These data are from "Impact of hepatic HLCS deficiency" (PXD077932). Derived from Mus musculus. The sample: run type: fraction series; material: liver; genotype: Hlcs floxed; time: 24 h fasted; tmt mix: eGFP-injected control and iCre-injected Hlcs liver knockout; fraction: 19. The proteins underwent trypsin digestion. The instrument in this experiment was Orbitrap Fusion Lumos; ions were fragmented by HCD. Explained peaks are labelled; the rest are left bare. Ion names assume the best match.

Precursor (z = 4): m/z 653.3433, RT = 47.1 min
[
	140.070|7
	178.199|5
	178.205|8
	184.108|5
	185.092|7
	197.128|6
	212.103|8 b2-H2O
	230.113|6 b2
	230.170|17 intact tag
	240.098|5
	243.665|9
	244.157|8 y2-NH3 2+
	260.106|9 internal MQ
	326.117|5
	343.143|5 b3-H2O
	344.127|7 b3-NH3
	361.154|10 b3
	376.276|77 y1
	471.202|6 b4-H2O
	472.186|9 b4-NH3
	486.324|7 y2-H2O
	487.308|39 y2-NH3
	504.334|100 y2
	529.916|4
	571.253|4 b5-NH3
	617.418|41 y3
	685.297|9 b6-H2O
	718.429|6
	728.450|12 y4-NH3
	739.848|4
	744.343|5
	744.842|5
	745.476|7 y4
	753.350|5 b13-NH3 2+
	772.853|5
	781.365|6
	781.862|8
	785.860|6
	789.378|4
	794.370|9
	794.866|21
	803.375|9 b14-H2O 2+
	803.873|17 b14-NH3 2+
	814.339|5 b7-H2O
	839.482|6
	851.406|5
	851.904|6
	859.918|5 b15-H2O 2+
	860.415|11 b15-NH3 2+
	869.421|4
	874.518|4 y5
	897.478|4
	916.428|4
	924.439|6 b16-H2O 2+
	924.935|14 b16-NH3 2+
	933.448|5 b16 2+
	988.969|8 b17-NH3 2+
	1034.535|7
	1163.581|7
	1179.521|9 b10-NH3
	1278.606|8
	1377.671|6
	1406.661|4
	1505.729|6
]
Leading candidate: QTMQVDEHARPQTTLEQLQK[+229.1629], fairly confident, 90%
Modifications: a TMT 6/10/11-plex tag on K20
Chemical formula: C107[13C]4H185N32[15N]O37S
Share of listed intensity explained: 70%
Bonds covered: 7 of 19
Protein: 3-ketoacyl-CoA thiolase, mitochondrial (Acaa2, Q8BWT1)